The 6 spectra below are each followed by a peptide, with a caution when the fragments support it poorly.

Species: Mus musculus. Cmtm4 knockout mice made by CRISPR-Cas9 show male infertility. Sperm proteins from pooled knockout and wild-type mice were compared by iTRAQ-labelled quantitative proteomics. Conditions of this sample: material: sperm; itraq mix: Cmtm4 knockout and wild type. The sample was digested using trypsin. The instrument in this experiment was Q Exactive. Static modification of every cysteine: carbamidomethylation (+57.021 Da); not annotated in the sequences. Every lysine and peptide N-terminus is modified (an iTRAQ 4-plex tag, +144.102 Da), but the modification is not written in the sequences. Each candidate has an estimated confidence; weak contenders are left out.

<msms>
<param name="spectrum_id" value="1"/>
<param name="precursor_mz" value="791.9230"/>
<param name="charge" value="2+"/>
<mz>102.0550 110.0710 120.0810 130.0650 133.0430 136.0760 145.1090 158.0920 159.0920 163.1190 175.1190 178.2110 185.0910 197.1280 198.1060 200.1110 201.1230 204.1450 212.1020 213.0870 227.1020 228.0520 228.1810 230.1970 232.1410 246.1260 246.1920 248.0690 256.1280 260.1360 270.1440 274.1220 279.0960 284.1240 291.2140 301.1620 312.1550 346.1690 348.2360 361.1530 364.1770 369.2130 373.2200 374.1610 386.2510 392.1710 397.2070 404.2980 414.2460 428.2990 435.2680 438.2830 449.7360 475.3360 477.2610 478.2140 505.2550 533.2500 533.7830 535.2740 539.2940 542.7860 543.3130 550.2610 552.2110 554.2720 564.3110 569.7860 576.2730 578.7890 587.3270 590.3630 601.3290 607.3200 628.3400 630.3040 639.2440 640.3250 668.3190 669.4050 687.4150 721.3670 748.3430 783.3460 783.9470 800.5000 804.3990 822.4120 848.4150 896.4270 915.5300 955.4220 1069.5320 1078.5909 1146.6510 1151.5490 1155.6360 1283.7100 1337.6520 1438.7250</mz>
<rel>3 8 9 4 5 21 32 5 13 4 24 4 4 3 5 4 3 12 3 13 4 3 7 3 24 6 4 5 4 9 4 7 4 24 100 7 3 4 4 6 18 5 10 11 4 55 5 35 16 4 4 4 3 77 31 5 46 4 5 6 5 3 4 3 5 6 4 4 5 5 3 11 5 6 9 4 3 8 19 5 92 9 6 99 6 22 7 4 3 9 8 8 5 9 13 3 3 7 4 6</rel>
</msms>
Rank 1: SCLYDIPDALK
Est. probability: 99%
Peaks accounted for: 291.2140: y1, 783.3460: b5, 687.4150: y5, 475.3360: y3, 392.1710: b2, 505.2550: b3, 404.2980: y2, 145.1090: whole tag, 477.2610: a3, 232.1410: b1, 284.1240: internal PDA, 800.5000: y6, 136.0760: immonium Y, 668.3190: b4, 364.1770: a2, 213.0870: internal PD, 204.1450: a1, 590.3630: y4, 374.1610: b2-H2O, 896.4270: b6, 1078.5909: y8, 640.3250: a4, 915.5300: y7, 274.1220: internal CL, 246.1260: internal CL-CO, 552.2110: internal CLYD, 397.2070: internal IPDA, 669.4050: y5-H2O, 133.0430: immonium C(cam), 279.0960: internal YD, 185.0910: internal PD-CO

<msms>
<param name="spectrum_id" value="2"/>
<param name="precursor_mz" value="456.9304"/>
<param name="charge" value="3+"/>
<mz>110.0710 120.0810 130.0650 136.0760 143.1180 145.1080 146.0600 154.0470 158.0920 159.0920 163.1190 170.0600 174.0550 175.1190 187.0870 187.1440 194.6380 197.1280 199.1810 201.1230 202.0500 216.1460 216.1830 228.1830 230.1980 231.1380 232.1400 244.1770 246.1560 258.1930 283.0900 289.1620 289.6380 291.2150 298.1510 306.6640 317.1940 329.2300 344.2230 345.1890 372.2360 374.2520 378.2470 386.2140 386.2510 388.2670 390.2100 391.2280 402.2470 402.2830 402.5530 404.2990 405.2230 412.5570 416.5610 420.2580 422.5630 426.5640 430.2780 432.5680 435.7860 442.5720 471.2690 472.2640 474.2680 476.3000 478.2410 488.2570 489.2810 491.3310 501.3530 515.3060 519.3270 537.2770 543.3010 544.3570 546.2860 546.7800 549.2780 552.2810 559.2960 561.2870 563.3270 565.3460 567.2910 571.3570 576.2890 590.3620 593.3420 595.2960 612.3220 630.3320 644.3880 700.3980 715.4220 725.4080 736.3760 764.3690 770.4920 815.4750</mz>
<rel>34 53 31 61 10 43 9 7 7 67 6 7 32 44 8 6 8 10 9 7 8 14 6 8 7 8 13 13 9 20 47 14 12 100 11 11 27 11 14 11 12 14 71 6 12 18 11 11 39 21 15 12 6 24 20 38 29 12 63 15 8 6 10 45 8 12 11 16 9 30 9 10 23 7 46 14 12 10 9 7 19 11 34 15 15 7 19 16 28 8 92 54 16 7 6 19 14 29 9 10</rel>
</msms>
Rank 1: TALYWAVEK
Est. probability: 99%
Peaks accounted for: 291.2150: y1, 159.0920: immonium W, 430.2780: b3, 136.0760: immonium Y, 145.1080: whole tag, 402.2470: y2-H2O, 420.2580: y2, 593.3420: b4, 317.1940: b2, 519.3270: y3, 402.2830: a3, 590.3620: y4, 565.3460: a4, 246.1560: b1

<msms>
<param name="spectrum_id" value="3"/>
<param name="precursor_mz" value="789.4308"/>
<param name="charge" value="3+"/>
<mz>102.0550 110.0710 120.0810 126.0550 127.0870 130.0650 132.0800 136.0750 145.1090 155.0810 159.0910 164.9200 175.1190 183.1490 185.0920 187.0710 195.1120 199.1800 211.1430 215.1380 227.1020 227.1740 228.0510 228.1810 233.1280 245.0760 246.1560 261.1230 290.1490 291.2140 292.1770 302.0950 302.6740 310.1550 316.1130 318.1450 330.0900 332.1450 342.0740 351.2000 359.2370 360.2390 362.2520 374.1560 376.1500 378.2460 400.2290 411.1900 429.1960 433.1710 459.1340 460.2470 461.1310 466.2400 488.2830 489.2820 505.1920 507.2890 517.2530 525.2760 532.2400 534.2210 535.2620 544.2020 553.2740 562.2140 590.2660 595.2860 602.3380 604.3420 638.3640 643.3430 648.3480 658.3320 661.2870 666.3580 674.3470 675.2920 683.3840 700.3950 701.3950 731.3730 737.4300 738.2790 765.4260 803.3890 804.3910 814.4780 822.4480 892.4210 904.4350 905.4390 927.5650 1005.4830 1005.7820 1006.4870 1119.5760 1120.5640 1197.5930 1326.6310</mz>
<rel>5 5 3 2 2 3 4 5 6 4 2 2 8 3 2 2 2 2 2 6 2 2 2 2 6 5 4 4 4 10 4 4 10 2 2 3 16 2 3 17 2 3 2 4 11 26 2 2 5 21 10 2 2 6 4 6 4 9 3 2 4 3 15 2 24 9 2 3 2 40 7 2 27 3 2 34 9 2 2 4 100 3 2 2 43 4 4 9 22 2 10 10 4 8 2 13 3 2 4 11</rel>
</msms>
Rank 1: FSSSIVGPYDEIILPPESK
Est. probability: 99%
Peaks accounted for: 701.3950: y5, 765.4260: b6, 604.3420: y4, 666.3580: b5, 648.3480: b5-H2O, 378.2460: y2, 553.2740: b4, 822.4480: b7, 433.1710: internal GPYD, 351.2000: y5++, 535.2620: b4-H2O, 376.1500: internal PYD, 1326.6310: b11, 291.2140: y1, 302.6740: y4++, 814.4780: y6, 507.2890: y3, 638.3640: a5, 233.1280: internal PY-CO, 145.1090: whole tag, 489.2820: y3-H2O, 466.2400: b3, 136.0750: immonium Y, 102.0550: immonium E, 245.0760: internal DE, 292.1770: b1, 927.5650: y7, 155.0810: internal GP, 505.1920: internal PYDE, 1197.5930: b10, 261.1230: internal PY, 318.1450: internal GPY, 120.0810: immonium F, 183.1490: internal LP-CO, 360.2390: y2-H2O, 127.0870: internal GP-CO, 411.1900: internal PPES, 227.1740: internal II, 199.1800: internal II-CO, 525.2760: a4, 737.4300: a6, 195.1120: internal PP, 227.1020: internal PE, 683.3840: y5-H2O, 211.1430: internal LP

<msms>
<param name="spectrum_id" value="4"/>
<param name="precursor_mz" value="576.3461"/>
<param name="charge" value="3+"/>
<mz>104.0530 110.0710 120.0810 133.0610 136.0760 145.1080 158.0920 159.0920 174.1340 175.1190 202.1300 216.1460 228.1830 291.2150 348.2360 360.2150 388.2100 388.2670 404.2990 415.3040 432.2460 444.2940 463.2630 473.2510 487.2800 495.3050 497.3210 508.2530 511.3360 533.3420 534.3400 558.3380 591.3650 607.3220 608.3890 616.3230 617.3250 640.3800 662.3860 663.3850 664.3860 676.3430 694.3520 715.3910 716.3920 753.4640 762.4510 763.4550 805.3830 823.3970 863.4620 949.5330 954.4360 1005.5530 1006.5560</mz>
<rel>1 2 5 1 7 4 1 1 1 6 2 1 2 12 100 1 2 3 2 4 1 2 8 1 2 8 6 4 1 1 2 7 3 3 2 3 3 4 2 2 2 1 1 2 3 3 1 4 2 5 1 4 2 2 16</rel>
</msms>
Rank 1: GILSPLMPLQELK
Est. probability: 55%
Peaks accounted for: 291.2150: y1, 558.3380: y8++, 497.3210: b4-H2O, 145.1080: whole tag, 763.4550: y12++, 202.1300: b1, 404.2990: y2, 174.1340: a1, 533.3420: y3, 104.0530: immonium M

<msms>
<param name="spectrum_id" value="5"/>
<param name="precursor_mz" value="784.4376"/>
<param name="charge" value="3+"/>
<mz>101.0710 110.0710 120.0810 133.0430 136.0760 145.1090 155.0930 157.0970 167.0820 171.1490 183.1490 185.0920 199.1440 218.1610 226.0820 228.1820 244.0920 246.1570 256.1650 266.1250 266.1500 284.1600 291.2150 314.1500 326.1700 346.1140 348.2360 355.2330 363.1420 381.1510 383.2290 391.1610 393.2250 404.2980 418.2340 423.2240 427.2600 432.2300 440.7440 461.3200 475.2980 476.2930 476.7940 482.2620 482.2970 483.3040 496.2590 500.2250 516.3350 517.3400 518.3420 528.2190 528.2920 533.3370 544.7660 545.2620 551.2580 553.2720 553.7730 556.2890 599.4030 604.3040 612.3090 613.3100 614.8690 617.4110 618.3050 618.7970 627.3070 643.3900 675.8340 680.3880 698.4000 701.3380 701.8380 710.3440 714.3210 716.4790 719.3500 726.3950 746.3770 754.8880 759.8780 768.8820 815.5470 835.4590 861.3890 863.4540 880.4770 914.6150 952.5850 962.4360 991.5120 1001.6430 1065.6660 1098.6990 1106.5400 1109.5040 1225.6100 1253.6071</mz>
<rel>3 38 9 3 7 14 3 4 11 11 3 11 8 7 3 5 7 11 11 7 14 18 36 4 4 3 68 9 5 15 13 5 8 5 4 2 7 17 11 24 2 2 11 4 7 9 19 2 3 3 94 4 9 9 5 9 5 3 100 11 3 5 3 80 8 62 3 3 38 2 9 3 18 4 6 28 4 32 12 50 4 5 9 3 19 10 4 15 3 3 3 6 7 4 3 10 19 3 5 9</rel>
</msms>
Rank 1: TFYGLHQDFPSVVVVGLGK
Est. probability: 99%
Peaks accounted for: 553.7730: b8++, 518.3420: y4, 613.3100: b4, 348.2360: y2, 617.4110: y5, 726.3950: b5, 110.0710: immonium H, 627.3070: b9++, 291.2150: y1, 716.4790: y6, 710.3440: b11-H2O++, 461.3200: y3, 496.2590: b7++, 815.5470: y7, 1106.5400: b8, 698.4000: a5, 284.1600: internal PSV, 432.2300: b6++, 381.1510: internal HQD, 863.4540: b6, 266.1500: internal PSV-H2O, 145.1090: whole tag, 383.2290: internal PSVV, 719.3500: b11++, 556.2890: b3, 167.0820: internal PS-H2O, 246.1570: b1, 171.1490: internal VV-CO, 256.1650: internal VVG, 185.0920: internal PS, 1098.6990: y10, 835.4590: a6, 1253.6071: b9, 355.2330: internal VVVG, 759.8780: b12-H2O++, 528.2920: a3, 545.2620: b8-NH3++, 675.8340: b10++, 120.0810: immonium F, 199.1440: internal VV, 393.2250: b2, 614.8690: y11-NH3++, 218.1610: a1, 136.0760: immonium Y, 244.0920: internal QD, 482.2970: internal PSVVV, 266.1250: internal HQ, 991.5120: b7, 391.1610: internal QDF, 1225.6100: a9, 544.7660: b8-H2O++, 1001.6430: y9, 528.2190: internal HQDF, 157.0970: internal VG, 914.6150: y8, 618.7970: b9-NH3++, 101.0710: immonium Q, 618.3050: b9-H2O++, 768.8820: b12++, 423.2240: b6-H2O++

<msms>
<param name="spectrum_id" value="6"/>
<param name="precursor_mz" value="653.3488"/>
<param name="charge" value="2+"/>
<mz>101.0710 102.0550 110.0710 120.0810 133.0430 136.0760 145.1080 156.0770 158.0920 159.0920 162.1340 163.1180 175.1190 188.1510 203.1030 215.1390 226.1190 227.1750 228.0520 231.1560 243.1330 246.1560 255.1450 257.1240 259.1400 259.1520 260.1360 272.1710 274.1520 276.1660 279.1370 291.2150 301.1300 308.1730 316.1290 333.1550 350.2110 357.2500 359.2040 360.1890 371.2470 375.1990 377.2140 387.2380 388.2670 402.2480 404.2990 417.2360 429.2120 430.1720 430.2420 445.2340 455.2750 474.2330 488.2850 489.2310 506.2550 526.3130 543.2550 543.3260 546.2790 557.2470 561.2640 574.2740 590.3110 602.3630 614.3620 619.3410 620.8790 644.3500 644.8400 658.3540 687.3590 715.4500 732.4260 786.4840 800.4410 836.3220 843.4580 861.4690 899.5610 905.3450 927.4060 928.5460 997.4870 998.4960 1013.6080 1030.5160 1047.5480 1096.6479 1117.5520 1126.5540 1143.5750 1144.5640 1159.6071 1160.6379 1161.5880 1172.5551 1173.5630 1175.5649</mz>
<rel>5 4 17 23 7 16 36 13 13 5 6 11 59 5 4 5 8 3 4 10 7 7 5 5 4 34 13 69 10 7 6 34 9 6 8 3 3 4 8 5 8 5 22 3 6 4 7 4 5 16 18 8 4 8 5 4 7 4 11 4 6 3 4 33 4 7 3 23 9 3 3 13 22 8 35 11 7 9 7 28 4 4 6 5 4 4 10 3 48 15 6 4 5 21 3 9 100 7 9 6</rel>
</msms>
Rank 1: NWEIIETTR
Est. probability: 99%
Peaks accounted for: 175.1190: y1, 1047.5480: y8, 145.1080: whole tag, 732.4260: y6, 259.1520: b1, 574.2740: b3, 861.4690: y7, 619.3410: y5, 687.3590: b4, 377.2140: y3, 158.0920: y1-NH3, 231.1560: a1, 359.2040: y3-H2O, 445.2340: b2, 800.4410: b5, 843.4580: y7-H2O, 276.1660: y2, 506.2550: y4, 546.2790: a3, 159.0920: immonium W, 360.1890: y3-NH3, 429.2120: internal WEI, 259.1400: y2-NH3, 102.0550: immonium E, 417.2360: a2, 489.2310: y4-NH3, 644.8400: p-NH3++, 644.3500: p-H2O++, 557.2470: b3-NH3